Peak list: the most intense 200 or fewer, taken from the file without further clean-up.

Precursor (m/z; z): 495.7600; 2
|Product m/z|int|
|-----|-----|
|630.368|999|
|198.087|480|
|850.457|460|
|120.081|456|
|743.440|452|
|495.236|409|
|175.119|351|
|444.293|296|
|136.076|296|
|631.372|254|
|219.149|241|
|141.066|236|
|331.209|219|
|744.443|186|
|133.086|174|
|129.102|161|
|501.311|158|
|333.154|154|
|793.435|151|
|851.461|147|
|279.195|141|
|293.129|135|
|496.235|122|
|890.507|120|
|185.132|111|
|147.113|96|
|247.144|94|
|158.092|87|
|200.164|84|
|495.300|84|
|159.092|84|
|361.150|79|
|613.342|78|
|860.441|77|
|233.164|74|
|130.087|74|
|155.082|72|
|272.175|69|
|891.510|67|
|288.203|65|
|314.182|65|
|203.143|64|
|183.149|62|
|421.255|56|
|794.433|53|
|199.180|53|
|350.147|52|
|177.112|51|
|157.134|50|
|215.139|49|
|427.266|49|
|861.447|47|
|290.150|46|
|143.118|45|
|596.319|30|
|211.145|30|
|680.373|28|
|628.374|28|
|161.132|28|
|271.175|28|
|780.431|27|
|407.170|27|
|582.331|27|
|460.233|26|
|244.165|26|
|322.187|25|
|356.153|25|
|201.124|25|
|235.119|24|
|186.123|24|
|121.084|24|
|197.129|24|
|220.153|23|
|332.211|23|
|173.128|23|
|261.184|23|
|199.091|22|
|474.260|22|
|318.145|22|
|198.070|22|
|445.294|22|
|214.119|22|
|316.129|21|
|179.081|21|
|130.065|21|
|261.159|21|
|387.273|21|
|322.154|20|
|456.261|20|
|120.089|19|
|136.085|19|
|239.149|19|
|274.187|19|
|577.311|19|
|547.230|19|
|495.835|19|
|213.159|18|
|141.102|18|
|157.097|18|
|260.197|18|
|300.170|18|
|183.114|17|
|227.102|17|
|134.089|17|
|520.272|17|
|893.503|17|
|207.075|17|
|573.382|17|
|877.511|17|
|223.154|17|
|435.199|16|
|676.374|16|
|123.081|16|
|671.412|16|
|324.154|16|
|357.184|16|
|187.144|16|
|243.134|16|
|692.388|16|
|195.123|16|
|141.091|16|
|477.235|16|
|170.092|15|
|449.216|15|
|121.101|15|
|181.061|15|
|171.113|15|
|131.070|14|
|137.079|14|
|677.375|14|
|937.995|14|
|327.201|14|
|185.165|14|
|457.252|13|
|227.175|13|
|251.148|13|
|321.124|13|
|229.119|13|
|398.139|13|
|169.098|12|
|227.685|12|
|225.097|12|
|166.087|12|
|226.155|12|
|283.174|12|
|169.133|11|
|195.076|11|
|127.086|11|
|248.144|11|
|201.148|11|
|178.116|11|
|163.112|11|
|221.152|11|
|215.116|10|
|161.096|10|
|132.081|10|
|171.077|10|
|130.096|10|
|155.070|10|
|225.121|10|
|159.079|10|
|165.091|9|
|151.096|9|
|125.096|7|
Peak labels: 129.10 is internal-GV-CO, 136.08 is immonium Y, 137.08 is immonium Y M+1, 141.07 is b1, 143.12 is internal-IG-CO, 157.10 is internal-GV, 158.09 is y1-NH3, 159.09 is immonium W, 170.09 is a2, 171.11 is internal-IG, 175.12 is y1, 198.09 is b2, 199.09 is b2 M+1, 272.18 is internal-WI-CO, 274.19 is y2, 300.17 is internal-WI, 314.18 is y3-NH3, 322.15 is internal-YW-CO, 331.21 is y3, 332.21 is y3 M+1, 333.15 is a3, 350.15 is internal-YW, 361.15 is b3, 407.17 is internal-GYW, 427.27 is y4-NH3, 444.29 is y4, 445.29 is y4 M+1, 456.26 is internal-WIGV, 547.23 is b4, 613.34 is y5-NH3, 630.37 is y5, 631.37 is y5 M+1, 793.44 is y6, 794.43 is y6 M+1, 850.46 is y7, 851.46 is y7 M+1
Likeliest peptide: [Carbamyl]-PGYWIGVR (prob. 99%)
Precursor error: -2.9 ppm
Observed mass: 989.505 Da

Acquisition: Sampled organism(s): Homo sapiens. Digested with trypsin. Precursor fragmentation: HCD.